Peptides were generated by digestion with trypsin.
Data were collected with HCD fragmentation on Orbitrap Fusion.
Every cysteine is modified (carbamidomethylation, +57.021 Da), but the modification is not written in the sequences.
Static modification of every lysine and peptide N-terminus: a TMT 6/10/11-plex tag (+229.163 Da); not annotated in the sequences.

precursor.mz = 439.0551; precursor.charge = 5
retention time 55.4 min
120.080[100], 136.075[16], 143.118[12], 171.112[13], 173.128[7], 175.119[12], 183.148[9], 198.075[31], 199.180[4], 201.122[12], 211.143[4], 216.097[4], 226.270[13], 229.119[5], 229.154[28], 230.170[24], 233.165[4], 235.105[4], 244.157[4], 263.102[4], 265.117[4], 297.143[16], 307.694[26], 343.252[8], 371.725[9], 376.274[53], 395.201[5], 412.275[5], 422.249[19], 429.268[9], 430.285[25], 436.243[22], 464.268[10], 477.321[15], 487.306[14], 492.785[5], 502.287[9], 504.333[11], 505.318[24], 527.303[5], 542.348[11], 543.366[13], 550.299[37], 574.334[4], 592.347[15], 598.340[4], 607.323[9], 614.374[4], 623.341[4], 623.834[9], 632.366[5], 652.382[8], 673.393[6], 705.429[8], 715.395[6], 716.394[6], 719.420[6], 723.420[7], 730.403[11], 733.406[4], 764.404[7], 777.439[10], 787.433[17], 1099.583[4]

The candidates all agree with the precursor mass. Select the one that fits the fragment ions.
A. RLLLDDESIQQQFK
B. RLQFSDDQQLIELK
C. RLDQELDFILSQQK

Choose C, RLDQELDFILSQQK.

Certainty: high
Identified fragments: {"F immonium": 120.080, "y1": 376.274, "b7 2+": 550.299, "b3 2+": 307.694, "intact tag": 230.170, "b5 2+": 436.243, "y2-NH3": 487.306, "y2": 504.333, "b8 2+": 623.834, "b4 2+": 371.725, "y9-NH3 2+": 652.382, "y10-H2O 2+": 716.394, "y4": 719.420, "b6 2+": 492.785, "y2-NH3 2+": 244.157, "b7": 1099.583, "b3": 614.374}